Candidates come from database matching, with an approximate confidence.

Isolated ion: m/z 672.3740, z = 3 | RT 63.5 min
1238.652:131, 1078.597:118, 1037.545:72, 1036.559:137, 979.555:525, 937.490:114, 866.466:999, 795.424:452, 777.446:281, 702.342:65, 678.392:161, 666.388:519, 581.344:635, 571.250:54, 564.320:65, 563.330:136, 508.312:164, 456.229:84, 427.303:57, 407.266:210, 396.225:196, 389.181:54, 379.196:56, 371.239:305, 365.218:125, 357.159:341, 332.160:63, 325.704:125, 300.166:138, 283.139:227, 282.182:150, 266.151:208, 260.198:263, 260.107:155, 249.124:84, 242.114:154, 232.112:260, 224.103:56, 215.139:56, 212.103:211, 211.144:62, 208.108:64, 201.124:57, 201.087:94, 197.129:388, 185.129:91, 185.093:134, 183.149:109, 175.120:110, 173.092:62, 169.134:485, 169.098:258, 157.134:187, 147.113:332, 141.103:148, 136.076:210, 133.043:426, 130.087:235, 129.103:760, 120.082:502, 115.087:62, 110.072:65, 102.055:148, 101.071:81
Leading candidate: GKNPALPVC(+57.02)VLAEGTTFLK
Probability: 0.99
Chemical formula: C91H151N23O26S
Calculated mass: 2014.0921 Da
Matched intensity: 82%
Bond coverage: 13 of 18
Source protein: Hexokinase (FUT82_04650, A0A0B7GQK8)
Protein positions: 385-403
Precursor neutral mass: 2014.100 Da
Explained peaks: 102.055 immonium E, 120.082 immonium F, 129.103 y(1)-H2O, 130.087 y(1)-NH3, 133.043 immonium C(cam), 147.113 y(1), 157.134 int AL-CO, 169.098 b(2)-NH3, 169.134 int PV-CO, 173.092 int AE-CO, 183.149 int LP-CO, 185.129 int AL, 197.129 int PV, 201.087 int AE, 211.144 int LP, 212.103 int NP, 232.112 int VC(+57.02)-CO, 249.124 int TF, 260.107 int VC(+57.02), 260.198 y(2), 282.182 int PAL, 283.139 b(3)-NH3, 300.166 b(3), 357.159 int PVC(+57.02), 396.225 int NPAL, 407.266 y(3), 456.229 int PVC(+57.02)V, 508.312 y(4), 563.330 b(6)-H2O, 564.320 b(6)-NH3, 581.344 b(6), 666.388 y(6), 678.392 b(7), 777.446 b(8), 795.424 y(7), 866.466 y(8), 937.490 b(9), 979.555 y(9), 1036.559 b(10), 1078.597 y(10), 1238.652 y(11)

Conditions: Recorded for this sample: material: cell pellet. Protease used: trypsin. Measured on Q Exactive.